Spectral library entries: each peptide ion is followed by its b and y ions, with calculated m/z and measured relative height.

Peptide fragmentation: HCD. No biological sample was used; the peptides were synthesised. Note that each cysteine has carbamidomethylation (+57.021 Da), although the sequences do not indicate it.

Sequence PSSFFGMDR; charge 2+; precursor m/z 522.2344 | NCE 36
175.119; 0.41 (y(1))
185.092; 0.21 (b(2))
272.124; 0.10 (b(3))
290.146; 0.04 (y(2))
419.193; 0.02 (b(4))
421.186; 0.05 (y(3))
478.208; 0.31 (y(4))
625.276; 0.48 (y(5))
772.345; 0.23 (y(6))
859.377; 0.69 (y(7))
946.409; 1.00 (y(8))

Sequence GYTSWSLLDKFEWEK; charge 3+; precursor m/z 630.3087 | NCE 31
147.113; 0.34 (y(1))
221.092; 0.47 (b(2))
276.155; 0.09 (y(2))
322.140; 0.15 (b(3))
433.724; 0.08 (y(6)++)
462.235; 0.24 (y(3))
491.237; 0.08 (y(7)++)
547.779; 0.11 (y(8)++)
591.277; 0.17 (y(4))
604.322; 0.15 (y(9)++)
647.838; 0.33 (y(10)++)
738.346; 0.29 (y(5))
740.877; 0.65 (y(11)++)
784.393; 0.71 (y(12)++)
834.917; 1.00 (y(13)++)
866.441; 0.18 (y(6))
981.468; 0.32 (y(7))
1094.552; 0.29 (y(8))
1207.636; 0.12 (y(9))
1294.668; 0.17 (y(10))

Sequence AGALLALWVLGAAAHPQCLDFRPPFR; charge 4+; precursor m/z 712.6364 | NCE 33
129.066; 0.08 (b(2))
175.119; 0.07 (y(1))
200.103; 0.40 (b(3))
313.187; 0.41 (b(4))
410.235; 0.53 (y(6)++)
426.271; 0.19 (b(5))
497.308; 0.22 (b(6))
516.293; 0.09 (y(4))
523.930; 0.03 (y(12)+++)
571.288; 0.03 (y(14)+++)
610.392; 0.06 (b(7))
613.974; 0.19 (y(16)+++)
651.669; 0.36 (y(17)+++)
684.691; 0.26 (y(18)+++)
716.861; 0.42 (y(11)++)
746.718; 0.34 (y(19)+++)
784.413; 0.15 (y(20)+++)
785.391; 0.37 (y(12)++)
808.092; 0.09 (y(21)+++)
819.462; 0.14 (y(6))
820.909; 0.28 (y(13)++)
845.786; 0.04 (y(22)+++)
856.428; 0.28 (y(14)++)
891.946; 0.20 (y(15)++)
920.457; 1.00 (y(16)++)
976.999; 0.84 (y(17)++)
1026.533; 0.35 (y(18)++)
1119.573; 0.14 (y(19)++)

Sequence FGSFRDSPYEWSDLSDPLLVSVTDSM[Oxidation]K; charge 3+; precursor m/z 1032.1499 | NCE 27
147.113; 0.10 (y(1))
294.148; 0.06 (y(2))
381.180; 0.14 (y(3))
496.207; 0.15 (y(4))
593.762; 0.15 (b(10)++)
595.299; 0.07 (b(5))
597.255; 0.46 (y(5))
603.326; 0.61 (y(11)++)
686.801; 0.23 (b(11)++)
696.323; 0.24 (y(6))
710.326; 0.08 (b(6))
730.318; 0.10 (b(12)++)
783.355; 1.00 (y(7))
787.831; 0.54 (b(13)++)
797.358; 0.26 (b(7))
818.411; 0.23 (y(15)++)
844.373; 0.20 (b(14)++)
882.424; 0.82 (y(8))
887.889; 0.08 (b(15)++)
945.402; 0.22 (b(16)++)
995.508; 0.41 (y(9))
1050.471; 0.13 (b(18)++)
1057.474; 0.25 (b(9))
1107.013; 0.13 (b(19)++)
1108.592; 0.19 (y(10))
1156.547; 0.11 (b(20)++)
1186.516; 0.63 (b(10))
1205.645; 0.93 (y(11))
1320.672; 0.30 (y(12))
1372.596; 0.21 (b(11))
1407.704; 0.42 (y(13))
1574.655; 0.12 (b(13))
1889.798; 0.09 (b(16))

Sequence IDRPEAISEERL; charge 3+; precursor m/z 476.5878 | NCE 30
132.102; 0.01 (y(1))
193.113; 0.01 (b(3)++)
229.118; 0.01 (b(2))
273.648; 0.01 (y(4)++)
288.203; 0.04 (y(2))
306.161; 0.04 (b(5)++)
317.164; 0.05 (y(5)++)
341.680; 0.11 (b(6)++)
373.706; 0.01 (y(6)++)
385.219; 0.05 (b(3))
398.222; 0.03 (b(7)++)
417.246; 0.24 (y(3))
441.738; 0.02 (b(8)++)
482.272; 0.01 (b(4))
522.272; 0.01 (y(9)++)
546.288; 0.20 (y(4))
600.323; 0.09 (y(10)++)
611.315; 0.21 (b(5))
633.320; 1.00 (y(5))
648.831; 0.05 (b(11)++)
657.836; 0.36 (y(11)++)
682.352; 0.82 (b(6))
746.404; 0.06 (y(6))
795.436; 0.10 (b(7))
817.441; 0.02 (y(7))
882.468; 0.01 (b(8))
946.484; 0.01 (y(8))
1043.537; 0.01 (y(9))

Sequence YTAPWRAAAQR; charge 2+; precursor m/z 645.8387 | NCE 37
175.119; 1.00 (y(1))
265.118; 0.29 (b(2))
374.215; 0.12 (y(3))
445.252; 0.18 (y(4))
478.265; 0.28 (y(8)++)
513.783; 0.14 (y(9)++)
516.289; 0.38 (y(5))
564.307; 0.09 (y(10)++)
775.389; 0.11 (b(6))
988.500; 0.11 (b(9))
1116.558; 0.12 (b(10))

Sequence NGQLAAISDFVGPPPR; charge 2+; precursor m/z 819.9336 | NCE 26
175.119; 0.04 (y(1))
272.172; 0.05 (y(2))
300.130; 0.66 (b(3))
369.224; 0.03 (y(3))
413.214; 0.30 (b(4))
466.277; 0.22 (y(4))
484.251; 0.15 (b(5))
523.299; 0.38 (y(5))
555.289; 0.22 (b(6))
622.367; 0.13 (y(6))
668.373; 0.18 (b(7))
769.436; 0.18 (y(7))
884.462; 0.24 (y(8))
971.495; 1.00 (y(9))
1084.579; 0.64 (y(10))
1155.616; 0.77 (y(11))
1339.737; 0.30 (y(13))

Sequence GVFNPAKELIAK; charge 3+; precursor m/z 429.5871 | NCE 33
147.113; 0.24 (y(1))
157.097; 0.20 (b(2))
218.150; 0.30 (y(2))
331.234; 0.10 (y(3))
351.231; 0.02 (y(6)++)
386.750; 0.03 (y(7)++)
435.276; 1.00 (y(8)++)
444.318; 0.11 (y(4))
492.298; 0.15 (y(9)++)
565.832; 0.10 (y(10)++)
573.361; 0.18 (y(5))
701.456; 0.25 (y(6))
772.493; 0.22 (y(7))
843.436; 0.01 (b(8))
869.545; 0.67 (y(8))
983.588; 0.01 (y(9))

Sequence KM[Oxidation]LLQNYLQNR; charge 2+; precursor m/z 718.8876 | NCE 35
175.119; 0.26 (y(1))
276.138; 0.20 (b(2))
289.162; 0.18 (y(2))
389.222; 0.11 (b(3))
417.220; 0.30 (y(3))
454.239; 0.01 (b(7)++)
468.238; 0.01 (y(7)++)
502.306; 0.05 (b(4))
524.780; 0.01 (y(8)++)
530.305; 0.33 (y(4))
630.364; 0.03 (b(5))
654.840; 0.01 (y(10)++)
693.368; 0.38 (y(5))
744.407; 0.03 (b(6))
807.411; 0.75 (y(6))
907.471; 0.01 (b(7))
935.469; 1.00 (y(7))
1020.555; 0.02 (b(8))
1048.553; 0.77 (y(8))
1161.637; 0.82 (y(9))
1308.673; 0.06 (y(10))

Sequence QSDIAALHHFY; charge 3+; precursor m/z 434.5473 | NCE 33
182.081; 0.66 (y(1))
216.098; 0.05 (b(2))
302.137; 0.11 (y(4)++)
329.150; 0.31 (y(2))
331.125; 0.07 (b(3))
358.679; 0.26 (y(5)++)
394.198; 0.26 (y(6)++)
429.716; 0.55 (y(7)++)
444.209; 0.05 (b(4))
466.208; 1.00 (y(3))
486.259; 0.08 (y(8)++)
487.246; 0.07 (b(9)++)
515.246; 0.03 (b(5))
543.772; 0.07 (y(9)++)
560.780; 0.08 (b(10)++)
586.283; 0.06 (b(6))
587.288; 0.04 (y(10)++)
603.267; 0.59 (y(4))
716.352; 0.26 (y(5))
787.389; 0.42 (y(6))
858.426; 0.44 (y(7))
971.510; 0.04 (y(8))

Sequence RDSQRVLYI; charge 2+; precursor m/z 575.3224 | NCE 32
132.102; 0.41 (y(1))
272.135; 0.57 (b(2))
295.165; 0.96 (y(2))
322.167; 0.69 (b(5)++)
371.701; 0.24 (b(6)++)
428.243; 0.48 (b(7)++)
509.775; 0.84 (b(8)++)
878.509; 1.00 (y(7))
993.536; 0.57 (y(8))